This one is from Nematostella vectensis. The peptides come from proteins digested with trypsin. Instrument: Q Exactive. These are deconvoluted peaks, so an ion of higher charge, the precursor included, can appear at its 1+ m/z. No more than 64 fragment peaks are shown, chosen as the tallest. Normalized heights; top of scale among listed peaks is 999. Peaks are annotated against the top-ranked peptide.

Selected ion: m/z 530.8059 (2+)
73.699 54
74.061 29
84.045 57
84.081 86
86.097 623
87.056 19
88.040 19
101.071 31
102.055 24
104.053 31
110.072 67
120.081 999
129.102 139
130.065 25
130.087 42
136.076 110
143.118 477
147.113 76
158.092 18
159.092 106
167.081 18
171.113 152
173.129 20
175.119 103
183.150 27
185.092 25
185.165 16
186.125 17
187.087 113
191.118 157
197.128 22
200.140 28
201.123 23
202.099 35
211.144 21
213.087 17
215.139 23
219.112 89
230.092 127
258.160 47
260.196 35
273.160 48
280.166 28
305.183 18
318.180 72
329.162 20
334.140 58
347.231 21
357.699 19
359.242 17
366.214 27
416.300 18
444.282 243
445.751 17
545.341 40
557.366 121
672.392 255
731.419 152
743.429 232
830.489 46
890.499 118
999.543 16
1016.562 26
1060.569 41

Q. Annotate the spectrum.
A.
| m/z | ion |
|---|---|
| 147.11 | y1 |
| 260.20 | y2 |
| 347.23 | y3 |
| 444.28 | y4 |
| 557.37 | y5 |
| 672.39 | y6 |
| 743.43 | y7 |
| 890.50 | y8 |
| 445.75 | y8^2 |
| 171.11 | b2 |
| 318.18 | b3 |
| 129.10 | y1-H2O |
| 130.09 | y1-NH3 |
| 143.12 | a2 |
| 167.08 | int. PS-H2O |
| 173.13 | int. SL-CO |
| 183.15 | int. LP-CO |
| 185.09 | int. PS |
| 191.12 | int. FA-CO |
| 201.12 | int. SL |
| 211.14 | int. LP |
| 219.11 | int. FA |
| 334.14 | int. FAD |
| 84.08 | imm(K-NH3) |
| 86.10 | imm(L/I) |
| 88.04 | imm(D) |
| 120.08 | imm(F) |

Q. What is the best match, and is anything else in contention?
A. GLFADLPSLK
Estimated confidence: firm, 99%
Other possibilities: none found

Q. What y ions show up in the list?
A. y1, y2, y3, y4, y5, y6, y7 and y8.